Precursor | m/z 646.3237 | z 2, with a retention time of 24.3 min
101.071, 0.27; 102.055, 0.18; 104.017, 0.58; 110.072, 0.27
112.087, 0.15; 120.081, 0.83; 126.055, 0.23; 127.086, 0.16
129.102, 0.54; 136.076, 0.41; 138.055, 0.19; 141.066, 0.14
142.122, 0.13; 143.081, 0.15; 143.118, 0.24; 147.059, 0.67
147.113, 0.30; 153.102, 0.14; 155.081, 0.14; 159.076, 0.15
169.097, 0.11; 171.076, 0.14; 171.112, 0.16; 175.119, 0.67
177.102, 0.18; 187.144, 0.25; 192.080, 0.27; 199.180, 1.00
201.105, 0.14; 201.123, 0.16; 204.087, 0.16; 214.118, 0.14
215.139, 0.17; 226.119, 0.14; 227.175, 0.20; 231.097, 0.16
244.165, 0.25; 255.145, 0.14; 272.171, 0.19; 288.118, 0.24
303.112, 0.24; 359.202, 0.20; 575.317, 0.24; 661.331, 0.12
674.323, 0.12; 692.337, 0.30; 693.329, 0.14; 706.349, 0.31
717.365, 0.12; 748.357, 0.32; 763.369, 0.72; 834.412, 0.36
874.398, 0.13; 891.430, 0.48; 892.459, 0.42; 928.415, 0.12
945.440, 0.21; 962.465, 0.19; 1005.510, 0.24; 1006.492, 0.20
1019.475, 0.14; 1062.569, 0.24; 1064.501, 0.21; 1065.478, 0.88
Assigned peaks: 175.119 is y1; 272.171 is y2; 359.202 is y3; 692.337 is y6; 763.369 is y7; 891.430 is y8; 1065.478 is y9; 227.175 is b2; 255.145 is y2-NH3; 674.323 is y6-H2O; 874.398 is y8-NH3; 199.180 is a2; 101.071 is immonium Q; 112.087 is immonium R-NH3; 120.081 is immonium F
Call: LIC[Propionamide]QAT[Formyl]GFSPR - 0.75 or LIC[Propionamide]QATGFS[Formyl]PR - 0.10
The doubt is over which residue is modified.

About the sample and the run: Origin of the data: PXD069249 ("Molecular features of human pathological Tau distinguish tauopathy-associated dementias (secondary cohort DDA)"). The sample is from Homo sapiens. Sample details: material: brain tissue, Brodmann area 39; extract: sarkosyl-insoluble fraction; clinical group: progressive supranuclear palsy. Digested with trypsin. Spectra were recorded on Q Exactive HF using HCD fragmentation.